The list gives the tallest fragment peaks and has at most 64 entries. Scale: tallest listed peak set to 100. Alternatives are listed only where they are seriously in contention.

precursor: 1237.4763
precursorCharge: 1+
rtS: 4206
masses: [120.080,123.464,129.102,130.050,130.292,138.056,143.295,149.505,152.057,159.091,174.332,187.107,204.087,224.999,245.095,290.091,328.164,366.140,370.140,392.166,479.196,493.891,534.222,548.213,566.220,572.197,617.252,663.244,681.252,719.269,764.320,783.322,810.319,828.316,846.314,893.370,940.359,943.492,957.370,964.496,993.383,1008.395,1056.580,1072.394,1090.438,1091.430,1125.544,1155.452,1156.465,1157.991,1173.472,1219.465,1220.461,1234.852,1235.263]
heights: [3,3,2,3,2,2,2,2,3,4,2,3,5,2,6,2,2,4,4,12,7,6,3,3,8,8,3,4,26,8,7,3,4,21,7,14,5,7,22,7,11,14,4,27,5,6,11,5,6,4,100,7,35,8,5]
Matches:
- M[Oxidation]PFSSDFEDF [0.99]
PTMs: oxidation on M1; Chemical formula: C56H72N10O20S; Explained intensity: 65%; Bonds covered: 9 of 9; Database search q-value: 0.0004; Source protein: Endoribonuclease Dicer (DICER1, Q9UPY3); Residues: 1492-1501; Protein's organism: Homo sapiens; Precursor neutral mass: 1236.469 Da; Order taken from the database: none
Annotated peaks:
mz,ion
846.31,y7
993.38,y8
1090.44,y9
245.10,b2
392.17,b3
479.20,b4
566.22,b5
681.25,b6
828.32,b7
957.37,b8
1072.39,b9
328.16,b3-CH4SO
548.21,b5-H2O
617.25,b6-CH4SO
663.24,b6-H2O
764.32,b7-CH4SO
810.32,b7-H2O
893.37,b8-CH4SO
1008.40,b9-CH4SO
1173.47,prec-CH4SO
1219.47,prec-H2O
534.22,internal PFSSD
120.08,immonium F

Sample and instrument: Taxon: Homo sapiens. Cryomilled cell lysis, HLA-I immunoaffinity purification with W6/32, acid elution, RP-HPLC fractionation pooled into 9 pools, iRT peptides spiked; DDA LC-MS/MS on Q Exactive Plus. Sample conditions: strain: C1R.B*35:01; material: B-lymphoblastoid cells; genotype: transfected with HLA-B*35:01; treatment: uninfected; extract: HLA class I peptides immunopurified with W6/32 antibody; fraction: pool 4. The peptides went into the measurement without being digested by a protease.